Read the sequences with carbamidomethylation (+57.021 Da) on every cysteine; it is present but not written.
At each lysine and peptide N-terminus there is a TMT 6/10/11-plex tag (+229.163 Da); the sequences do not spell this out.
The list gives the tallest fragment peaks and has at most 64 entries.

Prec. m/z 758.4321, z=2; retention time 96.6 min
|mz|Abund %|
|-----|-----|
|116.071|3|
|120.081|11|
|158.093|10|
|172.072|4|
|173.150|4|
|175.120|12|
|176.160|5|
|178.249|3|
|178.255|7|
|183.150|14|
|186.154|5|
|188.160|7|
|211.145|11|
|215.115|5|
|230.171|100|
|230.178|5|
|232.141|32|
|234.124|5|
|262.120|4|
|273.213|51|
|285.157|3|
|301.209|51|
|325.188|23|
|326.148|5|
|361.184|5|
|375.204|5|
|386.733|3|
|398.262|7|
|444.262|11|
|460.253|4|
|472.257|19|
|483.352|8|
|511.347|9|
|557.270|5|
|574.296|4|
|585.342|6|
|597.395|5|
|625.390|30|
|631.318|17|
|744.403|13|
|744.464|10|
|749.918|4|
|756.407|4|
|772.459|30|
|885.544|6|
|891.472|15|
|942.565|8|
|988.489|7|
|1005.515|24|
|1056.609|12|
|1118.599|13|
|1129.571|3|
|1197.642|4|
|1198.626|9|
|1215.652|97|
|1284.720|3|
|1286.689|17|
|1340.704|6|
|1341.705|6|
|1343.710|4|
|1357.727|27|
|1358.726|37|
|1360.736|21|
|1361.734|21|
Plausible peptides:
  APLNFIGNVEGR: 99%
Calculated mass: 1514.8408 Da
Explained intensity: 78%
From protein: Phosphate acyltransferase (plsX, B8FRS7)
Taxon: Desulfitobacterium hafniense
Peak identities: 230.171 is cleaved tag, 1215.652 is y11, 273.213 is a1, 301.209 is b1, 232.141 is y2, 625.390 is b4, 772.459 is b5, 1005.515 is y9, 325.188 is PLN internal, 472.257 is PLNF internal, 631.318 is y6, 891.472 is y8, 183.150 is PL-CO internal, 744.403 is y7, 1118.599 is y10, 1056.609 is b8, 175.120 is y1, 211.145 is PL internal, 120.081 is Imm-F, 158.093 is y1-NH3, 744.464 is a5, 1198.626 is y11-NH3, 511.347 is b3, 942.565 is b7, 483.352 is a3, 988.489 is y9-NH3, 398.262 is b2, 885.544 is b6, 585.342 is PLNFI internal, 557.270 is y5-NH3, 234.124 is NF-CO internal, 375.204 is LNF internal, 597.395 is a4, 215.115 is y2-NH3, 361.184 is y3, 460.253 is y4, 262.120 is NF internal, 172.072 is GN internal, 749.918 is precursor-NH3++, 574.296 is y5, 1197.642 is y11-H2O, 1284.720 is b10, 285.157 is IGN internal

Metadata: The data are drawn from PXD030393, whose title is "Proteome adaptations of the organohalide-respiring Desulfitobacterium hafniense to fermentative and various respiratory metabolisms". Sample: Desulfitobacterium hafniense DCB-2. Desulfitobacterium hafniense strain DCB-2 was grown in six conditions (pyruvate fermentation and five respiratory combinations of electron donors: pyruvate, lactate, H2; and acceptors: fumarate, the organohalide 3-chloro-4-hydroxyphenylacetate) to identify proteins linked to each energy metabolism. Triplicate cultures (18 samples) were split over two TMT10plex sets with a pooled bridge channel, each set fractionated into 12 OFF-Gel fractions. The sample: strain: DCB-2; material: cells; extract: OFF-Gel peptide fraction; fraction: 06. Proteins were digested with trypsin. Fragmentation was carried out by HCD, with Orbitrap Fusion Lumos as the instrument.